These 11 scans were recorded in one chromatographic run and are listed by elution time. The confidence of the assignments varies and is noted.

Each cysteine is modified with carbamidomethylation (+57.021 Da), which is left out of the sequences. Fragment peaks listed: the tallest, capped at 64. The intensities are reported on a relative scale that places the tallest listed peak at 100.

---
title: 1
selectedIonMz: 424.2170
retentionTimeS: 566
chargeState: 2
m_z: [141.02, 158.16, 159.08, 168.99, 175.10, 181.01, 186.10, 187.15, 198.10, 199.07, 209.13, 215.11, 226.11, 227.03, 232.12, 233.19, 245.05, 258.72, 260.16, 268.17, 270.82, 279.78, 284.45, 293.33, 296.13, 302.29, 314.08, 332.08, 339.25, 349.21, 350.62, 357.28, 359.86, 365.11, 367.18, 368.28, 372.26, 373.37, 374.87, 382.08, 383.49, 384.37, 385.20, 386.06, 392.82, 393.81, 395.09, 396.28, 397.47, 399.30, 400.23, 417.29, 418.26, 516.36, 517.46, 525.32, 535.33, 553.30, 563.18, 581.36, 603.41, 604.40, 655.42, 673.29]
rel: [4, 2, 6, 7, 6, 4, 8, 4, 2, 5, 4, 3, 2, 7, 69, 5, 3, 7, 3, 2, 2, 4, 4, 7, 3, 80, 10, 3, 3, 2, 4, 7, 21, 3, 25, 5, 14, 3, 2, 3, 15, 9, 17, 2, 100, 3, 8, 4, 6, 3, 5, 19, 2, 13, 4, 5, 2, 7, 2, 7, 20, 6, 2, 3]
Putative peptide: no confident match

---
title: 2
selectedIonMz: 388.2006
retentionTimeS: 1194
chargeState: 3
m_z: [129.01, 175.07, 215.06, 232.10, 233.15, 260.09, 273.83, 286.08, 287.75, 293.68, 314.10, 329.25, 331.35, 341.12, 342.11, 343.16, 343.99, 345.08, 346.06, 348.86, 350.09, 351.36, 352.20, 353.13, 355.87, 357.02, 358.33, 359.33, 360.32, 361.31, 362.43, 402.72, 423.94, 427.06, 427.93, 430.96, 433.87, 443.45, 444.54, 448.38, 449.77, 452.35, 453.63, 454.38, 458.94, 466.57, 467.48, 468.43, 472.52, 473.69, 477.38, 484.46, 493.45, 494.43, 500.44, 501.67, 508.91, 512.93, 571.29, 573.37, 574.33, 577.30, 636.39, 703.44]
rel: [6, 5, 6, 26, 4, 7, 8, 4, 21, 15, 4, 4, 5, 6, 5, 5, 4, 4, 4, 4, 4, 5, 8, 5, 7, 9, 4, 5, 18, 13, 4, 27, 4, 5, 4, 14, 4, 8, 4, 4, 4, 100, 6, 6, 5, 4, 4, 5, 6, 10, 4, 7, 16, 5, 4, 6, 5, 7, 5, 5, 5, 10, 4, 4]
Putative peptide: CVVTESRPSK
Certainty: 0.99
Other candidates: none
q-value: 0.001
Protein match: Translation initiation factor eIF2B subunit alpha (GCN3, P14741)
Organism: Saccharomyces cerevisiae
Ions assigned:
232.10,a2
260.09,b2
287.75,y5^2
402.72,y7^2
452.35,y8^2
574.33,y5
703.44,y6

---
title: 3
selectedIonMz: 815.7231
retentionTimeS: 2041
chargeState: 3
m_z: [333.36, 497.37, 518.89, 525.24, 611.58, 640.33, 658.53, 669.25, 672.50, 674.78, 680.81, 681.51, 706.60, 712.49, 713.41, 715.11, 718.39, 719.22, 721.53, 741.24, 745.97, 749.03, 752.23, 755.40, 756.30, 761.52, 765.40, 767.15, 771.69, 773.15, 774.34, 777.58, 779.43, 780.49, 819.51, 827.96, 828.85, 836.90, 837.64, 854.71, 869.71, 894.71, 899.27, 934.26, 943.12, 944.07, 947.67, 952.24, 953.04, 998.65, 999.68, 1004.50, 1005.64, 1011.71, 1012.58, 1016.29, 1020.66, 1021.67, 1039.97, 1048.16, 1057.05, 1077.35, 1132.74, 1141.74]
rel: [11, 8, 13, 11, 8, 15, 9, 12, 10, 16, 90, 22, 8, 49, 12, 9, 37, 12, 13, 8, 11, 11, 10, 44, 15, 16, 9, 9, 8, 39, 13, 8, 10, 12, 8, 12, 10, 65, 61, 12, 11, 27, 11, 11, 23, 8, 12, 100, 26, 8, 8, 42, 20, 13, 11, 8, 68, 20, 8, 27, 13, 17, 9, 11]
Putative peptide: EYLHDDSRPVNDGKEELDSVK
Certainty: 0.99
Other candidates: none
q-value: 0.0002
Protein match: Chitin synthase 1 (CHS1, P08004)
Organism: Saccharomyces cerevisiae
Ions assigned:
333.36,y3
525.24,b4-18
640.33,b5-18
680.81,y18^3
712.49,b12-18^2 or y19-18^3
718.39,y19^3
721.53,b12^2
755.40,b6-18
756.30,b6-18 M+1
773.15,b6 or y20^3
819.51,y7
836.90,y15^2
894.71,y16^2
943.12,b16^2 or y17-18^2
947.67,y8
952.24,y17^2
999.68,b17^2
1004.50,y9
1005.64,y9 M+1
1016.29,b8
1020.66,y18^2
1048.16,b18-18^2
1057.05,b18^2
1077.35,y19^2

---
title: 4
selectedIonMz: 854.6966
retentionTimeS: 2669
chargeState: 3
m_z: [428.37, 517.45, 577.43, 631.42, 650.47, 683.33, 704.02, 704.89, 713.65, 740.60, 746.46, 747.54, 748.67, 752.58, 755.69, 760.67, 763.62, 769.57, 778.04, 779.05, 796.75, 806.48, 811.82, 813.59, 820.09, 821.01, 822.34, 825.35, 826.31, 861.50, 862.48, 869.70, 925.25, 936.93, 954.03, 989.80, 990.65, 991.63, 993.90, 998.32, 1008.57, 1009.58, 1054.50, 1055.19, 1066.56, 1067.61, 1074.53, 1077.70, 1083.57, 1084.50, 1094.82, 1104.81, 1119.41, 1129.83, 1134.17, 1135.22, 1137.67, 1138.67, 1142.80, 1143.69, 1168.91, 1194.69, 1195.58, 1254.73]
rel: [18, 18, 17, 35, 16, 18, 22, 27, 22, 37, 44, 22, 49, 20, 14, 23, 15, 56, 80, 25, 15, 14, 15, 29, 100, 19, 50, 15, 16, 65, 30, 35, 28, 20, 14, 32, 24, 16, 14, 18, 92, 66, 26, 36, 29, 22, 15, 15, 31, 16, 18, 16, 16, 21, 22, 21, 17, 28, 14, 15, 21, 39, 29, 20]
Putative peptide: FINSDNDNYNNNEFDDNTQLR
Certainty: 0.99
Other candidates: none
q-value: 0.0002
Protein match: Protein ECM30 (ECM30, Q06673)
Organism: Saccharomyces cerevisiae
Ions assigned:
517.45,y4
577.43,b5
631.42,y5
683.33,y11^2
713.65,b12^2
740.60,y12^2
746.46,y6
747.54,y6 M+1
778.04,b13^2
806.48,b7
822.34,y13^2
861.50,y7
862.48,y7 M+1
1008.57,y8
1009.58,y8 M+1
1083.57,b9
1084.50,b9 M+1
1094.82,y18^2
1137.67,y9
1194.69,b20^2

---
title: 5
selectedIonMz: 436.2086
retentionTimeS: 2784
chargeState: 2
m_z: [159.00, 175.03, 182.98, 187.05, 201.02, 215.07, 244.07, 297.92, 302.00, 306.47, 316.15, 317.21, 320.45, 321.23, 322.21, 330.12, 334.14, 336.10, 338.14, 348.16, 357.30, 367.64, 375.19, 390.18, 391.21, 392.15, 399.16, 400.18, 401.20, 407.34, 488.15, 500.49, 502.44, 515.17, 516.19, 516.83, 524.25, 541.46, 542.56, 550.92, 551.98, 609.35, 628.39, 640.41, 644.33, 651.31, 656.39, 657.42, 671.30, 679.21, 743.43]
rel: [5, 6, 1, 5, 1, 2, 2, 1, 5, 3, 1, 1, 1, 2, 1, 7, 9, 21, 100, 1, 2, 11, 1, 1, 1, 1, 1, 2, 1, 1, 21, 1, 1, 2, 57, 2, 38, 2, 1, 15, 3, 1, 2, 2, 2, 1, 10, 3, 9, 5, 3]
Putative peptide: no peptide assigned

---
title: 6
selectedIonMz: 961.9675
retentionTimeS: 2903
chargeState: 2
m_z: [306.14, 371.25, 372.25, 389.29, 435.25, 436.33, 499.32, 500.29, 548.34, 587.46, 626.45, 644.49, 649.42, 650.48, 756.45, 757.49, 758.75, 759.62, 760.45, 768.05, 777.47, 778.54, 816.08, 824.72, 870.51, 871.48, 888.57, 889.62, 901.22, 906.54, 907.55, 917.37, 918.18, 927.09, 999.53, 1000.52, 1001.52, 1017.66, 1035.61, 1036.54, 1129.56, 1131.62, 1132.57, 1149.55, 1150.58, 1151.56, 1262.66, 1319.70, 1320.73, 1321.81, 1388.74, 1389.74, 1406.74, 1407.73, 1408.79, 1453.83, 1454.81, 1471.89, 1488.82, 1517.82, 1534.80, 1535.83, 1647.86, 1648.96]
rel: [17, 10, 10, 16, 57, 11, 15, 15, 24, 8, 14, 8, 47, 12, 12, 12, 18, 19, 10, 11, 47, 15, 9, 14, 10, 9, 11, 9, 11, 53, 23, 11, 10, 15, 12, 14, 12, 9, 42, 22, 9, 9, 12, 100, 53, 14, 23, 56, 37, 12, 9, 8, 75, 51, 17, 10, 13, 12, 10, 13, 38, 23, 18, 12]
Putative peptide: QFIQSGLNEEQTIEMR
Certainty: 0.99
Other candidates: none
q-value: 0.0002
Protein match: Trafficking protein particle complex II-specific subunit 120 (TRS120, Q04183)
Organism: Saccharomyces cerevisiae
Ions assigned:
306.14,y2
371.25,b3-18
372.25,b3-17
389.29,b3
435.25,y3
436.33,y3 M+1
499.32,b4-18
548.34,y4
587.46,b5-17
644.49,b6-17
649.42,y5
650.48,y5 M+1
756.45,b7-18
757.49,b7-17
768.05,y13^2
777.47,y6
778.54,y6 M+1
824.72,y14^2
870.51,b8-18
888.57,b8
906.54,y7
907.55,y7 M+1
999.53,b9-18
1000.52,b9-17
1017.66,b9
1035.61,y8
1036.54,y8 M+1
1129.56,b10-17
1131.62,y9-18
1132.57,y9-17
1149.55,y9
1150.58,y9 M+1
1262.66,y10
1319.70,y11
1320.73,y11 M+1
1388.74,y12-18
1406.74,y12
1407.73,y12 M+1
1488.82,b13
1534.80,y13
1535.83,y13 M+1
1647.86,y14
1648.96,y14 M+1

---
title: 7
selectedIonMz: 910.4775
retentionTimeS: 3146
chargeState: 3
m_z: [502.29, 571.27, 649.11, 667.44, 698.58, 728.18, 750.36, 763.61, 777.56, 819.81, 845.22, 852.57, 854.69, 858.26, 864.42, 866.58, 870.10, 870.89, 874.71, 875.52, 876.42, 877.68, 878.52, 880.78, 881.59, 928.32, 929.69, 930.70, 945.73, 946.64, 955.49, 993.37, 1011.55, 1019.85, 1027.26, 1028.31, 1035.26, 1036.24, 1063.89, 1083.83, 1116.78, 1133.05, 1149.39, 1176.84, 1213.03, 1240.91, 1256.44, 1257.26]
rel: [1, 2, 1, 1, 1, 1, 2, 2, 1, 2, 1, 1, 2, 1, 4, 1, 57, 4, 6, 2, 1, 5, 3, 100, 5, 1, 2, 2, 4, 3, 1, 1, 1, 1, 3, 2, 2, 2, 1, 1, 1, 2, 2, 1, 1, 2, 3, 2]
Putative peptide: no confident match

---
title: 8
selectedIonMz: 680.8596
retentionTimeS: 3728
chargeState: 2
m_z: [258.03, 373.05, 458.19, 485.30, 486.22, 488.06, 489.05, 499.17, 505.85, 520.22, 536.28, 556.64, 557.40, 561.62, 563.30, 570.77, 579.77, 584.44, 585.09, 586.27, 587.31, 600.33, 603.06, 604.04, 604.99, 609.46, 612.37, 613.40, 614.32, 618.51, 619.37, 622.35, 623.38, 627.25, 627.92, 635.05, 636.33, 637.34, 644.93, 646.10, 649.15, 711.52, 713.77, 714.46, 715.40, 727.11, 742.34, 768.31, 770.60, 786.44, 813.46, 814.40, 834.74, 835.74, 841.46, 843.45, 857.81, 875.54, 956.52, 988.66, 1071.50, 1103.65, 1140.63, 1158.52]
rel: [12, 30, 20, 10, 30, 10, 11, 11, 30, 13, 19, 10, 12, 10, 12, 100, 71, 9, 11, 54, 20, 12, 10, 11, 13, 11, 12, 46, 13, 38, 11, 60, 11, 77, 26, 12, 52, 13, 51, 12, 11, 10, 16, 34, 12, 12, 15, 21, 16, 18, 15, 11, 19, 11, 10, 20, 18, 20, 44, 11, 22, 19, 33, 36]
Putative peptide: AWDIKQTLDSLA
Certainty: 0.99
Other candidates: none
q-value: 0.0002
Protein match: Phosphatidylethanolamine N-methyltransferase (CHO2, P05374)
Organism: Saccharomyces cerevisiae
Ions assigned:
258.03,b2
373.05,b3
458.19,a4
486.22,b4
579.77,b10^2
614.32,b5
619.37,y6
636.33,b11^2 or y11-18^2
742.34,b6
843.45,b7
875.54,y8
956.52,b8
988.66,y9
1071.50,b9
1103.65,y10
1140.63,b10-18
1158.52,b10

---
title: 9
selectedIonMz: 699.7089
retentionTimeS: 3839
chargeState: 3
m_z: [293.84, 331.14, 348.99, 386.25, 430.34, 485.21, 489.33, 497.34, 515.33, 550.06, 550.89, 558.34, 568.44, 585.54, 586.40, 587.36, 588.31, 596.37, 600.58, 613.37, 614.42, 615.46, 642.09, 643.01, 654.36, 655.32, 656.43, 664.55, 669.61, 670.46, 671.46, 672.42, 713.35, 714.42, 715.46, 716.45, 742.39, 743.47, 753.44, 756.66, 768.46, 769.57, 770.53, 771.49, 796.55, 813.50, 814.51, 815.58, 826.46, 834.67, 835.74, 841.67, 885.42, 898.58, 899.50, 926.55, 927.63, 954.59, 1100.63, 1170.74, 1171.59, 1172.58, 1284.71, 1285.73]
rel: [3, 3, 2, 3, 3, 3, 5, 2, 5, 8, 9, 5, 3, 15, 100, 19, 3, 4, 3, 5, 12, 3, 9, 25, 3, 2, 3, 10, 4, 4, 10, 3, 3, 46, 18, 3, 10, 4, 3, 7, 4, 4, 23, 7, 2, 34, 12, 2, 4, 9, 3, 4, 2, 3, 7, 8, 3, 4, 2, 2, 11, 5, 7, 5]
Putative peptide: unidentified

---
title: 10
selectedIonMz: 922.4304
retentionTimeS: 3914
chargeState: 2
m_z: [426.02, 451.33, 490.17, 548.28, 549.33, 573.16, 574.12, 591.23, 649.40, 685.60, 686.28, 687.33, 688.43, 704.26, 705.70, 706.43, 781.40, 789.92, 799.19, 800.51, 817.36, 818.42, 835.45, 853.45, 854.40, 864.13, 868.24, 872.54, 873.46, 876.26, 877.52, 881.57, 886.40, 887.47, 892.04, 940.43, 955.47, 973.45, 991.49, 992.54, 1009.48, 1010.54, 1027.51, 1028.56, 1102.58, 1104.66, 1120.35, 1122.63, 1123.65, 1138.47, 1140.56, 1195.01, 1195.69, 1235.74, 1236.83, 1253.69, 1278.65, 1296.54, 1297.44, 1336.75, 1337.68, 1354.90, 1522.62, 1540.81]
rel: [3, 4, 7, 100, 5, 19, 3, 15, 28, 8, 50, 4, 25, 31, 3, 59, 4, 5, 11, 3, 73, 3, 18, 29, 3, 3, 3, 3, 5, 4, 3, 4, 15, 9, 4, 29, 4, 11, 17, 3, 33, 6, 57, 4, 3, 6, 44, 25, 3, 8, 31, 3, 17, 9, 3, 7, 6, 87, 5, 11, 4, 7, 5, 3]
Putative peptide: unknown

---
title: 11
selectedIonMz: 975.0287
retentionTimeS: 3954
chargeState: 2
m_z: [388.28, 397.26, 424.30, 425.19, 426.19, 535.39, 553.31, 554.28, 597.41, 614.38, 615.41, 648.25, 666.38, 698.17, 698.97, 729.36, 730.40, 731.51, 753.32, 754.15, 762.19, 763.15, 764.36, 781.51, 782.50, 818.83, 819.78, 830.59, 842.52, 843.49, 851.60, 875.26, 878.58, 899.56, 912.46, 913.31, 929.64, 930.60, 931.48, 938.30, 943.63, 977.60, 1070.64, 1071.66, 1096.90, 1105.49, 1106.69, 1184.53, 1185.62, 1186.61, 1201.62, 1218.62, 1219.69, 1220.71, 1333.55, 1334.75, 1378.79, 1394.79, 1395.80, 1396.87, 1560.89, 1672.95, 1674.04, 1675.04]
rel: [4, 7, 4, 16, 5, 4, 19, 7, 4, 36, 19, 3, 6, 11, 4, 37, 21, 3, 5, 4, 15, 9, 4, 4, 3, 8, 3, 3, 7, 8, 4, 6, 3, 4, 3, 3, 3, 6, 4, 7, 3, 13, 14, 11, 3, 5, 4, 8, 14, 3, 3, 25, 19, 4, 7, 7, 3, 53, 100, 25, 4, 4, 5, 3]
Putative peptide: no confident match

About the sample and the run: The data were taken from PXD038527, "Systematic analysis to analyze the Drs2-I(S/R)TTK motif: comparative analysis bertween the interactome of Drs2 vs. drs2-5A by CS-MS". The biological source of the sample is Saccharomyces cerevisiae. Conditions of this sample: material: cells; treatment: DSSO crosslinking 2.5 mM; extract: GFP-Trap pull-down. Digest: trypsin. MS2 spectra: CID, acquired on LTQ Orbitrap Velos. Fragments were measured at unit resolution, so match them within 0.5 m/z.